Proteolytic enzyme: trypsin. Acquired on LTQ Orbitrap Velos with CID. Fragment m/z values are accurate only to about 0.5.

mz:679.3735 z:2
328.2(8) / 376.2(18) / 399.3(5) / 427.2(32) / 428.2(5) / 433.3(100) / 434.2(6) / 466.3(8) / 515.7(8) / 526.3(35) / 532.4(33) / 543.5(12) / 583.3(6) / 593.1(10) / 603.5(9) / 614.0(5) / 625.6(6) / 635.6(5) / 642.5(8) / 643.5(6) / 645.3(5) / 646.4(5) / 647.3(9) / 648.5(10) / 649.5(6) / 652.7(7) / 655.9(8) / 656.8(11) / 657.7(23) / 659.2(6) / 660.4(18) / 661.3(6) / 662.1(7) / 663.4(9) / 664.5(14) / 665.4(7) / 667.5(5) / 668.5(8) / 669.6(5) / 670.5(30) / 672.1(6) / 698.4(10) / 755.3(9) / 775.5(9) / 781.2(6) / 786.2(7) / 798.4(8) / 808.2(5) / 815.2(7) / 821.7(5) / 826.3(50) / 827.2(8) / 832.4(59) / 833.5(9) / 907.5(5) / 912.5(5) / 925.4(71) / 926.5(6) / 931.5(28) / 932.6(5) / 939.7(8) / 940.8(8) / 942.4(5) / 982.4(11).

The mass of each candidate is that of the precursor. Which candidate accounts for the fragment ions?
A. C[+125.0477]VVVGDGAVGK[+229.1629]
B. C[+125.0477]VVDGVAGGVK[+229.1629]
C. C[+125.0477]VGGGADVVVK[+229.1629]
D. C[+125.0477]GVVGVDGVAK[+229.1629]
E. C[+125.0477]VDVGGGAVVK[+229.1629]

Final answer: A, C[+125.0477]VVVGDGAVGK[+229.1629]. A count of matched b and y ions gives 19 for A, 11 for B, 4 for C, 4 for D and 6 for E.

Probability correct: 0.99
Matched peaks: y2 433.3, b9 925.4, y7 832.4, b8 826.3, b4 526.3, y3 532.4, b3 427.2, parent-18^2 670.5, y8 931.5, y1 376.2, y5 660.4, b10 982.4, b6 698.4, y6 775.5, b7 755.3, y4 603.5, y7 iso1 833.5, b8 iso1 827.2, b2 328.2, a8 798.4, y8^2 466.3, b5 583.3, y5 iso1 661.3, b9 iso1 926.5, y2 iso1 434.2, b9-18 907.5, y8 iso1 932.6, a3 399.3, b3 iso1 428.2